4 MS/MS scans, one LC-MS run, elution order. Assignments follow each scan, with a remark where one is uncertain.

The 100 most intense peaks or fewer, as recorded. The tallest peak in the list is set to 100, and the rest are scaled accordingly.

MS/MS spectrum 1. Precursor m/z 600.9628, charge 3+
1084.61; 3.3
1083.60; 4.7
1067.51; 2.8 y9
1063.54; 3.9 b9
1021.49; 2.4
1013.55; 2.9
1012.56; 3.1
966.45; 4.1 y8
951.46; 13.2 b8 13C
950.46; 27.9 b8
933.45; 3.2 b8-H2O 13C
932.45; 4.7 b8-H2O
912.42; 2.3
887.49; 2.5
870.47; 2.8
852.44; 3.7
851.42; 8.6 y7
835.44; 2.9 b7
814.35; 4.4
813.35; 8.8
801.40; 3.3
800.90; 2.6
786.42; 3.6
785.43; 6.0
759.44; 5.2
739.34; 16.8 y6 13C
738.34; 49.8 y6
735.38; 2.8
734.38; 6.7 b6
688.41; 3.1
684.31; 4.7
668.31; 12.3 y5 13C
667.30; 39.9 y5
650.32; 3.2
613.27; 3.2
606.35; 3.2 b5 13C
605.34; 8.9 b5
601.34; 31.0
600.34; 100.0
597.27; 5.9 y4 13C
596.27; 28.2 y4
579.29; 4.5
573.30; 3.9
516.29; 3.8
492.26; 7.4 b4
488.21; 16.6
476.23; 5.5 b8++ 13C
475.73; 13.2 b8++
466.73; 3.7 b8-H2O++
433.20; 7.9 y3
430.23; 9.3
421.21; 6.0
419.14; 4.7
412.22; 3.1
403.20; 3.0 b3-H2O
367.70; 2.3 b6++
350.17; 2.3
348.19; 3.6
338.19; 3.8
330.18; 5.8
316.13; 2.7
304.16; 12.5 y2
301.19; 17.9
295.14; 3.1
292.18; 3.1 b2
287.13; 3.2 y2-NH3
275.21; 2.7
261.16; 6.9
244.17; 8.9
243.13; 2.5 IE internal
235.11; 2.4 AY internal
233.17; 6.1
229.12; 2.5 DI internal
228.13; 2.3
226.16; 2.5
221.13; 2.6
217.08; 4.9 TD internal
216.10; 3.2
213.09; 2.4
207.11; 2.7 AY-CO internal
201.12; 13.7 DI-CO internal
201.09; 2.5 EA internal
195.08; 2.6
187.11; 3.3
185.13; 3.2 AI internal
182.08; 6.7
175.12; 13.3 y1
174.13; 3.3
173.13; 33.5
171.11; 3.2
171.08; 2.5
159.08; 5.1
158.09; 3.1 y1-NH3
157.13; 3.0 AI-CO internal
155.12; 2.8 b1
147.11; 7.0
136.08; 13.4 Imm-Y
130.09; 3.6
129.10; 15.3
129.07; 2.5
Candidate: (+26.02)-KHEAIETDIAAYEER
Est. probability: 80%

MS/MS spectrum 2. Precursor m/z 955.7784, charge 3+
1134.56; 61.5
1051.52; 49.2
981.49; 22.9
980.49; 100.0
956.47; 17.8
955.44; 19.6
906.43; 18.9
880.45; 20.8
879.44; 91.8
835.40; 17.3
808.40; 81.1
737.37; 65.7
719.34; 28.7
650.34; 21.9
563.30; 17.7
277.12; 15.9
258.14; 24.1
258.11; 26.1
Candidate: no reliable match

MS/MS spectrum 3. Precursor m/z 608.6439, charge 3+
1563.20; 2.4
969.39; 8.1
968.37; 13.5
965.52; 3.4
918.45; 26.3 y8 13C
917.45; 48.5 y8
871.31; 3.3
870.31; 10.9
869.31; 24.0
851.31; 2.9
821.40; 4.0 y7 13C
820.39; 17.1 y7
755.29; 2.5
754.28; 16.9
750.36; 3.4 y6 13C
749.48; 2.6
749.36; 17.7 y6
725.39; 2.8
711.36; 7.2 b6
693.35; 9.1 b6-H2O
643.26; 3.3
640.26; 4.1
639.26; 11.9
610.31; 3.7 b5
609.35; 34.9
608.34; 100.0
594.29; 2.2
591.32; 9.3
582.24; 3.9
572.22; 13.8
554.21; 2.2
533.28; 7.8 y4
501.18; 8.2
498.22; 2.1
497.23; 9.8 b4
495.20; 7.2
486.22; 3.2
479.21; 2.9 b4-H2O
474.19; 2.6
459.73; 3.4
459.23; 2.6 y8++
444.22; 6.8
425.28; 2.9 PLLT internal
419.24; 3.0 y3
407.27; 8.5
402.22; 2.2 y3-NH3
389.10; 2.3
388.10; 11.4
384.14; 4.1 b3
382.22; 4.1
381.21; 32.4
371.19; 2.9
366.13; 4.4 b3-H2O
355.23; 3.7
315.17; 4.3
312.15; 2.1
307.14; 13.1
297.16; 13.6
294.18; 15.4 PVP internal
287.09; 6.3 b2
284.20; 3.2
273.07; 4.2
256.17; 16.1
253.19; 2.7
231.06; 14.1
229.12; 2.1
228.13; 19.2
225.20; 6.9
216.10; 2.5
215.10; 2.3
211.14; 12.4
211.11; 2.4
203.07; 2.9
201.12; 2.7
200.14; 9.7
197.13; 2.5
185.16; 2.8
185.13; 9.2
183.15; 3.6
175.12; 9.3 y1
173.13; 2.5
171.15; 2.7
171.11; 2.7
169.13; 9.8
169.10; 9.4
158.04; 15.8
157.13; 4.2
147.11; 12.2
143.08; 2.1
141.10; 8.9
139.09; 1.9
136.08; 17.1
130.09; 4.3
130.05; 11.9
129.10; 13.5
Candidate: (+42.01)-EDPLLTPVPASENPFR
Est. probability: 85%
Modified residues: acetylation on the N-terminus

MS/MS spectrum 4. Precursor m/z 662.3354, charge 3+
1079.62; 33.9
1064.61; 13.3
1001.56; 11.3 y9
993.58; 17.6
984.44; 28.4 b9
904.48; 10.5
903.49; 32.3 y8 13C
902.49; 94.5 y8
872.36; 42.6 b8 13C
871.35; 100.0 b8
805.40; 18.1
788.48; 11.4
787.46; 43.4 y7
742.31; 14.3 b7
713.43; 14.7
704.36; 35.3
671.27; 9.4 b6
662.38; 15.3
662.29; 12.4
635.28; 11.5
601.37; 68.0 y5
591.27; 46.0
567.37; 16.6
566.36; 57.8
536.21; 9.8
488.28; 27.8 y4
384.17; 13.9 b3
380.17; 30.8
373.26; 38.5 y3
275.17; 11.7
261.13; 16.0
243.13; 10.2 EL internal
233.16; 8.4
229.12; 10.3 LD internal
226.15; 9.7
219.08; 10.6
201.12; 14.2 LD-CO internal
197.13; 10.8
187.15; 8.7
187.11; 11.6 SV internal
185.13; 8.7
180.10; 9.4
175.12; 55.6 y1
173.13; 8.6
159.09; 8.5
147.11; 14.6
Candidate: (+26.02)-GHYTEGAELVDSVLDVVR
Est. probability: 80%

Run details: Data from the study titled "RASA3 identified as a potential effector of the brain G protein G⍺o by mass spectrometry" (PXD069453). This one is from Mus musculus. The digesting enzyme was trypsin. Data were collected on Q Exactive Plus.